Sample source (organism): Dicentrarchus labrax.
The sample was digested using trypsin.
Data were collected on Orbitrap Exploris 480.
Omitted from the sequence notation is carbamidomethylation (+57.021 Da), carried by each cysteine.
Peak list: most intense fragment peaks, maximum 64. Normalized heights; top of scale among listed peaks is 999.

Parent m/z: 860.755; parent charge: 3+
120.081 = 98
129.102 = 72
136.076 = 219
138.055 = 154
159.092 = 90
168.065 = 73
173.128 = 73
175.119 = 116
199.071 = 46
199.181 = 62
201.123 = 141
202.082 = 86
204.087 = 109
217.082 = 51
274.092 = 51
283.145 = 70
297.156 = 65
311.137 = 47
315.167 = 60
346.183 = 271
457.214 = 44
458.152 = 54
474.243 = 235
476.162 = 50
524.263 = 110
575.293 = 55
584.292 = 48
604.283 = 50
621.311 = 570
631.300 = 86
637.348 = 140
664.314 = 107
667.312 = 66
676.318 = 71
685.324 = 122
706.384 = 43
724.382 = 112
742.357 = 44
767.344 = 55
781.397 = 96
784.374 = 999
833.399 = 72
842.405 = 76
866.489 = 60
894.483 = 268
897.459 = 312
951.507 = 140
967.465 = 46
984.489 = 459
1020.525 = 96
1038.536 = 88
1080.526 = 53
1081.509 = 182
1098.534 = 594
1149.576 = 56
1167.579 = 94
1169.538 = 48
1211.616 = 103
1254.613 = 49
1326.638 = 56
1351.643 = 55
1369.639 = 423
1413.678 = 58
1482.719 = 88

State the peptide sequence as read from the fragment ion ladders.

The precursor appears at m/z 860.755 with charge 3+; its neutral mass is 2579.243 Da.

y series (read from the C-terminus; start 19.018, water plus a proton):
y1 175.119: +156.101 = R
y3 346.183: +171.064 = maybe G + N; order not shown
y4 474.243: +128.060 = Q
y5 621.311: +147.068 = F
y6 784.374: +163.063 = Y
y7 897.459: +113.085 = L/I
y8 984.489: +87.030 = S
y9 1098.534: +114.045 = N
y10 1211.616: +113.082 = L/I
y11 1326.638: +115.022 = D
y12 1413.678: +87.040 = S
Remaining mass between the last y ion and MH+: 1166.57 = a stretch that the mass alone does not identify

The b ions, taken from the N-terminus, build up from a proton (1.007):
b2 201.123: +200.116 = maybe L/I + S, or T + V; order not shown
b4 524.263: +323.140 = maybe H + W; order not shown
b5 637.348: +113.085 = L/I
b6 724.382: +87.034 = S
b7 781.397: +57.015 = G
b8 894.483: +113.086 = L/I
b9 951.507: +57.024 = G
b10 1038.536: +87.029 = S
b11 1167.579: +129.043 = E
b12 1254.613: +87.034 = S
b13 1369.639: +115.026 = D
b14 1482.719: +113.080 = L/I

From these steps alone: (200.116 Da)(323.140 Da)LSGLGSESDLNSLYFQ(171.064 Da)R. Leu and Ile weigh the same, so both are written L.

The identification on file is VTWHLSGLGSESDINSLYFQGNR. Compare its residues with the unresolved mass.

200.116 Da is VT, whose residues add up to 200.116.
323.140 Da is WH, whose residues add up to 323.138.
171.064 Da is GN, whose residues add up to 171.064.
Whole peptide: calculated 2579.240 Da, measured 2579.243.

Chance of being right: 0.99
Labelled peaks: immonium F at 120.081, immonium Y at 136.076, immonium W at 159.092, a2 at 173.128, y1 at 175.119, internal-SE-H2O at 199.071, b2 at 201.123, internal-NS at 202.082, internal-SE at 217.082, internal-YF-CO at 283.145, internal-INS-H2O at 297.156, internal-YF at 311.137, internal-INS at 315.167, y3 at 346.183, y4-NH3 at 457.214, y4 at 474.243, b4 at 524.263, b11-H2O²⁺ at 575.293, b11²⁺ at 584.292, y5-NH3 at 604.283, y5 at 621.311, b5 at 637.348, b13-H2O²⁺ at 676.318, b13²⁺ at 685.324, b6 at 724.382, y6-NH3 at 767.344, b7 at 781.397, y6 at 784.374, b16-H2O²⁺ at 833.399, b16²⁺ at 842.405, a8 at 866.489, b8 at 894.483, y7 at 897.459, b9 at 951.507, y8-NH3 at 967.465, y8 at 984.489, b10-H2O at 1020.525, b10 at 1038.536, y9-H2O at 1080.526, y9-NH3 at 1081.509, y9 at 1098.534, b11-H2O at 1149.576, b11 at 1167.579, y10 at 1211.616, b12 at 1254.613, y11 at 1326.638, b13 at 1369.639, y12 at 1413.678, b14 at 1482.719